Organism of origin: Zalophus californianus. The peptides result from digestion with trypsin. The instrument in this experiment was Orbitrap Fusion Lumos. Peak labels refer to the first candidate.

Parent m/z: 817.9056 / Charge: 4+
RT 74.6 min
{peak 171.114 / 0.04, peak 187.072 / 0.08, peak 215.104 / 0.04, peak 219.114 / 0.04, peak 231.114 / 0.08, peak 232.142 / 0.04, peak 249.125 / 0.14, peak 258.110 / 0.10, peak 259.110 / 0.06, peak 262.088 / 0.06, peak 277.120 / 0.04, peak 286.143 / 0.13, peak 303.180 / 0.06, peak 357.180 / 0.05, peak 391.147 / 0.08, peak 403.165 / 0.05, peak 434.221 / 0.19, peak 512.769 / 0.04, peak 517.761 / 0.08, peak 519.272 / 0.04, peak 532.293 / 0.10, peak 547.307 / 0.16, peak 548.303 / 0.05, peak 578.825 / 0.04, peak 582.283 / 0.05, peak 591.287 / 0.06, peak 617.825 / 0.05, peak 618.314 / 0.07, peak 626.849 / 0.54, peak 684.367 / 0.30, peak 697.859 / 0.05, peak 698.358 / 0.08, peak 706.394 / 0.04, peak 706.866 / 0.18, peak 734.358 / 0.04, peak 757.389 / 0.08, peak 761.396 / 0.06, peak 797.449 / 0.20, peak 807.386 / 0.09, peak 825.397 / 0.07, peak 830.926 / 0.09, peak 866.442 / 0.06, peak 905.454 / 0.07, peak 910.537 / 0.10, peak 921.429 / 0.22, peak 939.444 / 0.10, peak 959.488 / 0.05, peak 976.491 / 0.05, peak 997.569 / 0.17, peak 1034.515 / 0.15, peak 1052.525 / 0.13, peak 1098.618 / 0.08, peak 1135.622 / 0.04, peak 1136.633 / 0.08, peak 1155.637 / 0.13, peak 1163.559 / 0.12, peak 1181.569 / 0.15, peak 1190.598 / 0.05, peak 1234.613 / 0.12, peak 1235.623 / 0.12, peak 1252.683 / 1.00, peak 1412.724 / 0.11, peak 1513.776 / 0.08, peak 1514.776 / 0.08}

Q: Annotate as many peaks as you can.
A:
- 232.142: y2 +GR
- 303.180: y3 +A
- 434.221: y4 +M
- 547.307: y5 +I
- 684.367: y6 +H
- 797.449: y7 +L
- 910.537: y8 +L
- 997.569: y9 +S
- 1098.618: y10 +T
- 1155.637: y11 +G
- 1252.683: y12 +P
- 626.849: y12^2
- 1412.724: y13 +C[Carbamidomethyl]
- 706.866: y13^2
- 1513.776: y14 +T
- 757.389: y14^2
- 830.926: y15^2 +F
- 866.442: y16^2 +A
- 277.120: b2 +EF
- 825.397: b8
- 939.444: b9 +N
- 1052.525: b10 +L
- 1181.569: b11 +E
- 591.287: b11^2
- 697.859: y13-H2O^2
- 698.358: y13-NH3^2
- 259.110: b2-H2O
- 403.165: b4-H2O
- 807.386: b8-H2O
- 921.429: b9-H2O
- 1034.515: b10-H2O
- 517.761: b10-H2O^2
- 1163.559: b11-H2O
- 582.283: b11-H2O^2
- 249.125: a2
- 171.114: int GI
- 187.072: int DA
- 215.104: int VD
- 219.114: int AF
- 258.110: int DAA
- 262.088: int TC[Carbamidomethyl]
- 286.143: int AVD
- 357.180: int NLE
- 519.272: int PHGIN
- 1514.776: y14 13C

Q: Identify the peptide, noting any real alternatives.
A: EFGSPHGINLEAVDAAFTC[Carbamidomethyl]PGTSLLHIMAGR, very strong

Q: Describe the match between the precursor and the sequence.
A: The computed m/z is 817.9024; the error is therefore +3.9 ppm.

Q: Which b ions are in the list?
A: b2, b8, b9, b10 and b11.

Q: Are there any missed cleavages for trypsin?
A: None present.

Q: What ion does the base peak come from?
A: The peak at m/z 1252.683 is assigned to y12, which represents the last 12 residues (PGTSLLHIMAGR), charge 1+.